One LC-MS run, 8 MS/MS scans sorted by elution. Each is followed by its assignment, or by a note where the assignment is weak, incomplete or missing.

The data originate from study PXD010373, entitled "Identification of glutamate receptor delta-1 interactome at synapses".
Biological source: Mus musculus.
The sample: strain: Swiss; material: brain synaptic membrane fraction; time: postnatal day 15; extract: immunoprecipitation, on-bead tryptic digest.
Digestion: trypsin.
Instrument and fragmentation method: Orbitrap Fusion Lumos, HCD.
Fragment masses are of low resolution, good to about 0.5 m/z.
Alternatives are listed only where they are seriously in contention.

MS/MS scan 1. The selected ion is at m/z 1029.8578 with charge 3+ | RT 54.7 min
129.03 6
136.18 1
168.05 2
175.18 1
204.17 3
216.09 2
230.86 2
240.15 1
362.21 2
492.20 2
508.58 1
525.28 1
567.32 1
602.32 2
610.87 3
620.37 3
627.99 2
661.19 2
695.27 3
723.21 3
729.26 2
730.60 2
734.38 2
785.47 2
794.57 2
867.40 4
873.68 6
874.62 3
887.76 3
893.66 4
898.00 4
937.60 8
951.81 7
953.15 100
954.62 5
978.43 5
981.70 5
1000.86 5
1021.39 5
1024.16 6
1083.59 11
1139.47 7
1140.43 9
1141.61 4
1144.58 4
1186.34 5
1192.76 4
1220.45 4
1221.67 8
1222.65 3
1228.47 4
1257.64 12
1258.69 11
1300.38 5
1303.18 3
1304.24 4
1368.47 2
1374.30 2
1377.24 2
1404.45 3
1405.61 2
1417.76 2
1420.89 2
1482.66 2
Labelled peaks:
mz,ion
175.18,y1
620.37,y6
734.38,y7
1221.67,b14
785.47,b18^2
602.32,y6-18
136.18,imm Y
1222.65,b14 13C
Likeliest peptide: EALGAAGMVGLPGPPGPPGYPGKQGPNGHPGPR
Match confidence: speculative
Next best: n/a
Neutral mass: 3086.552 Da

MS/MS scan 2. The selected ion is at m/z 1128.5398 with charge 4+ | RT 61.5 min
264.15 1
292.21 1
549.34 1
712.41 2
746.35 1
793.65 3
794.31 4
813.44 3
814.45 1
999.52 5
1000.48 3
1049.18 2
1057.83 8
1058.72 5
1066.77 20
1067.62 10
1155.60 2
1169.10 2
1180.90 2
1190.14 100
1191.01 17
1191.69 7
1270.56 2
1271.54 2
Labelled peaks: none
Likeliest peptide: unknown
Neutral mass: 4510.130 Da

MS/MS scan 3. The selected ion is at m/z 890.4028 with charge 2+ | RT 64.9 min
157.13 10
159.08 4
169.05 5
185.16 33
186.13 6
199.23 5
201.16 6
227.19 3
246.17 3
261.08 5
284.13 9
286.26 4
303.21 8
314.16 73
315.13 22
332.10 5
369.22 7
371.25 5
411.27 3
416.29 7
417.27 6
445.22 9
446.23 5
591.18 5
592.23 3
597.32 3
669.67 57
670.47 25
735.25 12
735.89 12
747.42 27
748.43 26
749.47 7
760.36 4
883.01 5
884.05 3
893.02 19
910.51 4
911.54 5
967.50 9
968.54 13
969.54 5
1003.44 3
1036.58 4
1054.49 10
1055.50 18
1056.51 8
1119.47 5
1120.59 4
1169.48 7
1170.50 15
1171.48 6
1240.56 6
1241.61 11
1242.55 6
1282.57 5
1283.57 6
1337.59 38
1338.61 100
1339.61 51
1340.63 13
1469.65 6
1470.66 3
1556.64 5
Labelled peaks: none
Likeliest peptide: unknown
Neutral mass: 1778.791 Da

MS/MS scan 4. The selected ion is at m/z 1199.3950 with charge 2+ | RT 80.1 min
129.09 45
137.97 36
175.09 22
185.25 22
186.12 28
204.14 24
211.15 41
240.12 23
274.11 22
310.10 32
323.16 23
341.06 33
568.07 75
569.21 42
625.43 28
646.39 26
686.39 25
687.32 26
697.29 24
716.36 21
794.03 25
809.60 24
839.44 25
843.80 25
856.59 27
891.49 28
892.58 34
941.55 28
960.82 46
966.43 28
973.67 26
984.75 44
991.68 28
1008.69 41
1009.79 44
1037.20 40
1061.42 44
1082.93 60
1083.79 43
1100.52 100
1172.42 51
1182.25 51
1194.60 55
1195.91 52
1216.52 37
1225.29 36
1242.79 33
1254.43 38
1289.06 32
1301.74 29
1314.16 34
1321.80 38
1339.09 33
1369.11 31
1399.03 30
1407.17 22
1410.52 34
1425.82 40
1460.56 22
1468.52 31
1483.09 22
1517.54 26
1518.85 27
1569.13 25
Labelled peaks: none
Likeliest peptide: unassigned
Neutral mass: 2396.775 Da

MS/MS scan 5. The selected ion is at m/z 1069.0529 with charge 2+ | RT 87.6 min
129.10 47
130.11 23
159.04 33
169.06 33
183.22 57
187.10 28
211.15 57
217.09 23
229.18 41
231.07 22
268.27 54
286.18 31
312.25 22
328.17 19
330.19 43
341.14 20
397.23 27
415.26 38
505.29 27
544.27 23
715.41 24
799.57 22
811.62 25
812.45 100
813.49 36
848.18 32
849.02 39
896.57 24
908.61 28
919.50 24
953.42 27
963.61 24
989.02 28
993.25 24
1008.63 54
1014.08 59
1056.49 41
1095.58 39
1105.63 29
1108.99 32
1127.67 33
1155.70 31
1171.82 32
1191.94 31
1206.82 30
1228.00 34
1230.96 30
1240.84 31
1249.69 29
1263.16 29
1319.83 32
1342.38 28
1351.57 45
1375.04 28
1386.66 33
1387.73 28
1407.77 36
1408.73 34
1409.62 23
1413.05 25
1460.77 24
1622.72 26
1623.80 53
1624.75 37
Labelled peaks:
mz,ion
1623.80,y15
812.45,y15^2
229.18,b2
799.57,b6
993.25,b8
129.10,y1-18
217.09,y2-17
211.15,b2-18
919.50,b7-17
908.61,a7
1624.75,y15 13C
Likeliest peptide: LDREERHGDISTPLGNLSK
Match confidence: tentative
Next best: n/a
Neutral mass: 2136.091 Da

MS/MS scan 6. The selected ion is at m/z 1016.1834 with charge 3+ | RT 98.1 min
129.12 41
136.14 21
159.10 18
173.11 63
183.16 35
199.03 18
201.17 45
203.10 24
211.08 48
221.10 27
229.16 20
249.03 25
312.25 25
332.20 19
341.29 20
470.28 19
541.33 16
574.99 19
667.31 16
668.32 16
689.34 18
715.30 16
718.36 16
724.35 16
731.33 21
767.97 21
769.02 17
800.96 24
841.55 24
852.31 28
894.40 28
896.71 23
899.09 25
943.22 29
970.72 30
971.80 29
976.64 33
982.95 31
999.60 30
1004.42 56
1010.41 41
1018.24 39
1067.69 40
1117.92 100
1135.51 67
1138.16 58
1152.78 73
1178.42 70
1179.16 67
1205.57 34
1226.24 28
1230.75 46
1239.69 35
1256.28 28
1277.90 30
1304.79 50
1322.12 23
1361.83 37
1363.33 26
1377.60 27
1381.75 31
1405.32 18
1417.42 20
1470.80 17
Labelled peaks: none
Likeliest peptide: none found
Neutral mass: 3045.528 Da

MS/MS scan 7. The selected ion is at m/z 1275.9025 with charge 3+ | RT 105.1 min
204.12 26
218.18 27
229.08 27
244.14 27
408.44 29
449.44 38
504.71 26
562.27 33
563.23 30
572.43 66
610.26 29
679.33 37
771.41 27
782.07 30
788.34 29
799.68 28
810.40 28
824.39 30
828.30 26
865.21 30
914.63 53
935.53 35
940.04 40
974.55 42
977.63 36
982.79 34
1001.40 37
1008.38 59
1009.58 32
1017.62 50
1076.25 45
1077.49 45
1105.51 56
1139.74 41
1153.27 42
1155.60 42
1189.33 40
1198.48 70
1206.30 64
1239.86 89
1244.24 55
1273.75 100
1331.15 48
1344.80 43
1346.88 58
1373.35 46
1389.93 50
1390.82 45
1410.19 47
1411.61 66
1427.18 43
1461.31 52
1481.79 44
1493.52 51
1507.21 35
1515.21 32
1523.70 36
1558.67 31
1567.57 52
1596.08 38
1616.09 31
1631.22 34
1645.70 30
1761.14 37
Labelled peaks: none
Likeliest peptide: no peptide assigned
Neutral mass: 3824.686 Da

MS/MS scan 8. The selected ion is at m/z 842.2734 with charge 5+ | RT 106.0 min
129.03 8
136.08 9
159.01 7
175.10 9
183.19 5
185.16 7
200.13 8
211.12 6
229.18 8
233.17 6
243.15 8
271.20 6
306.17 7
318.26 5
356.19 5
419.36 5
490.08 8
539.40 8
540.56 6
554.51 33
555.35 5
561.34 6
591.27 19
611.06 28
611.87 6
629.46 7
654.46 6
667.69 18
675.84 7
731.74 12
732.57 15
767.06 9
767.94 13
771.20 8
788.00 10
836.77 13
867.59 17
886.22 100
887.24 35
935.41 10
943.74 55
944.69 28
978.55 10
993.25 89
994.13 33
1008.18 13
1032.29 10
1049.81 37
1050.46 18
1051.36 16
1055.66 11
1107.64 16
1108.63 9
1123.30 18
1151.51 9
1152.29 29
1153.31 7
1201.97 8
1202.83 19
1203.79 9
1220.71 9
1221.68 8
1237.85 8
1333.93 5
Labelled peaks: none
Likeliest peptide: unidentified
Neutral mass: 4206.331 Da